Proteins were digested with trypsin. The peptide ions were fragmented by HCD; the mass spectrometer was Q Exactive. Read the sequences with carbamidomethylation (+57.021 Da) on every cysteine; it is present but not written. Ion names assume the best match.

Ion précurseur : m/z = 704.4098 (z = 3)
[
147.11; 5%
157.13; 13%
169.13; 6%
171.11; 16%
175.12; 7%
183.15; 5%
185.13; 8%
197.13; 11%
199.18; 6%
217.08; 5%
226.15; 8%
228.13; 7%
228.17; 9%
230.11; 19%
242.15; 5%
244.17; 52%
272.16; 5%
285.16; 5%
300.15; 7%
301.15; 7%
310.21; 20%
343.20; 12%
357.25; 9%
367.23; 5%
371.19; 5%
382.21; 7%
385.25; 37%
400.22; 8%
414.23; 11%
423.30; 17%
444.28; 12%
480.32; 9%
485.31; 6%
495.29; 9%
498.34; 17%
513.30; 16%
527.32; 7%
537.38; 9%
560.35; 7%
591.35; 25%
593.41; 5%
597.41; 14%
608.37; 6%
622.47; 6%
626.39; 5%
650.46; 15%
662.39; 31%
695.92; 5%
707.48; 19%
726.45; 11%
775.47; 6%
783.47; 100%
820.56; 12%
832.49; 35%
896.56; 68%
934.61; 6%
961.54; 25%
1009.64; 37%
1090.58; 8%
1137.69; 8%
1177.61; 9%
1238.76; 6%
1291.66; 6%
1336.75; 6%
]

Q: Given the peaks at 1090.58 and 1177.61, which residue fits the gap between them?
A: The match is serine (S): gap 87.03, residue mass 87.03.

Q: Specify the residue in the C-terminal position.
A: K (lysine).

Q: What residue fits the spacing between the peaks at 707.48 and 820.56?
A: The spacing comes out at 113.08. That corresponds to leucine or isoleucine (L/I), residue mass 113.08.

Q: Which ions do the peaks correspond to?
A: y_1 (147.11) | y_2 (244.17) | y_3 (357.25) | y_4 (444.28) | y_5 (591.35) | y_6 (662.39) | y_7 (775.47) | y_8 (832.49) | y_9 (961.54) | y_10 (1090.58) | y_11 (1177.61) | y_12 (1291.66) | b_2 (228.17) | b_5 (537.38) | b_6 (650.46) | b_7 (707.48) | b_8 (820.56) | b_9 (934.61) | b_13 (1336.75) | y_2-H2O (226.15) | int GLA (242.15) | int GIN (285.16) | int EGL (300.15) | int PVL (310.21) | int EGLA (371.19) | int PVLI (423.30) | int PVLIG (480.32)

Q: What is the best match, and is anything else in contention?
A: KVPVLIGINSEEGLAFSLPK
Confidence: 99%
Close rivals: none

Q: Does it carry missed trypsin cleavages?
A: n = 1; after K1.

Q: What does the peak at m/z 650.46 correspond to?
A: m/z 650.46 represents b_6, namely the first 6 residues (KVPVLI), charge 1+.

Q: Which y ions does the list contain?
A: y1, y2, y3, y4, y5, y6, y7, y8, y9, y10, y11 and y12.

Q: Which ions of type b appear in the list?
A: b2, b5, b6, b7, b8, b9 and b13.